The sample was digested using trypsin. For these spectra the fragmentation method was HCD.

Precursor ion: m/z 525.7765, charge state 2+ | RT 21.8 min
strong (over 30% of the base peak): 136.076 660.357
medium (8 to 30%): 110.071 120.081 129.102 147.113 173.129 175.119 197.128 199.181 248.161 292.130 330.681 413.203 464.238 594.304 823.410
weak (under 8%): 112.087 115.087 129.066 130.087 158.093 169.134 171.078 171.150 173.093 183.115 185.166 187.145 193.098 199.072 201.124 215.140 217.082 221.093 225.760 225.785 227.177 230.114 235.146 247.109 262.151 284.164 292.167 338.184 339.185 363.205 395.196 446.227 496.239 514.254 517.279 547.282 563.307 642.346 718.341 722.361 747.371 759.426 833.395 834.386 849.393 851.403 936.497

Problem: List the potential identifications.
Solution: AGYVPVSETK
Reliability: confident

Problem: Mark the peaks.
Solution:
b(2) 129.066
y(1)-H2O 129.102
y(1)-NH3 130.087
imm(Y) 136.076
y(1) 147.113
VP-CO internal 169.134
GY-CO internal 193.098
VP internal 197.128
SE-H2O internal 199.072
SE internal 217.082
GY internal 221.093
y(2) 248.161
b(3) 292.130
y(6)++ 330.681
PVSE internal 413.203
y(4)-H2O 446.227
y(4) 464.238
PVSET internal 514.254
y(5) 563.307
y(6)-H2O 642.346
y(6) 660.357
y(7) 759.426

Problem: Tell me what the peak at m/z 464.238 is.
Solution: The ion y(4) gives the peak at m/z 464.238; it corresponds to the last 4 residues (SETK), charge 1+.

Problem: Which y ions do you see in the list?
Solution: y1, y2, y4, y5, y6 and y7.

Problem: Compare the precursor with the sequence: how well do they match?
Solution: Calculated m/z 525.7769 implies an error of -0.8 ppm.